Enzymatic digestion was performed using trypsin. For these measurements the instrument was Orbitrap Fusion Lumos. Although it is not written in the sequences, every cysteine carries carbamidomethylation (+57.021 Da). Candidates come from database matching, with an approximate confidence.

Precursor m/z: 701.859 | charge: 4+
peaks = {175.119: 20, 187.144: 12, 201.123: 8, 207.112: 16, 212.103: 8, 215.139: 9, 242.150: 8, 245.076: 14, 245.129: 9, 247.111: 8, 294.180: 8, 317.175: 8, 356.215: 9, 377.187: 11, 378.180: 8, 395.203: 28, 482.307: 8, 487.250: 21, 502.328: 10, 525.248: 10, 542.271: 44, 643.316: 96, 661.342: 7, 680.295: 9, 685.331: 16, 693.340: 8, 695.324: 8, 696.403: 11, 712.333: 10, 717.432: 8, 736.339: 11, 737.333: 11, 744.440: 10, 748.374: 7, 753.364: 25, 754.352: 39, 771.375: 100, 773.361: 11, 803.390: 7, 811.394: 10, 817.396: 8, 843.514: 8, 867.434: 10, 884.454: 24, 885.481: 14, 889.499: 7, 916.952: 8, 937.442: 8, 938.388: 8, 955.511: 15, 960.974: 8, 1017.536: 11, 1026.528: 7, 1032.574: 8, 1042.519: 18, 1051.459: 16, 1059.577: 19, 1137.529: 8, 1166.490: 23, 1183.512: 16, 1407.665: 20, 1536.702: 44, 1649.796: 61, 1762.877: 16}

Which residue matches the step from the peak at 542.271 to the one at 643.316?
The residue matching the gap of 101.045 is threonine (T), residue mass 101.048.

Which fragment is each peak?
175.119 → y1+
201.123 → internal-LS
207.112 → a2+
242.150 → internal-LQ
356.215 → internal-LEL
377.187 → y6-H2O++
378.180 → y3-NH3+
395.203 → y3+
525.248 → y4-NH3+
542.271 → y4+
643.316 → y5+
680.295 → b6+
695.324 → b13-H2O++
753.364 → y6-H2O+
754.352 → y6-NH3+
771.375 → y6+
867.434 → y7-NH3+
884.454 → y7+
916.952 → b17-NH3++
938.388 → b9+
955.511 → y8+
960.974 → b18++
1017.536 → b19++
1042.519 → y9+
1051.459 → b10+
1166.490 → b11+
1407.665 → b13+
1536.702 → b14+
1649.796 → b15+
1762.877 → b16+

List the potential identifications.
SFDKDSSGNIDKLELLSALQTFGYR, probability 0.99

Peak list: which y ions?
y1, y3, y4, y5, y6, y7, y8 and y9.

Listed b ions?
b6, b9, b10, b11, b13, b14, b15, b16, b18 and b19.

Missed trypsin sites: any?
Yes: after K4 and K12 (2 in all).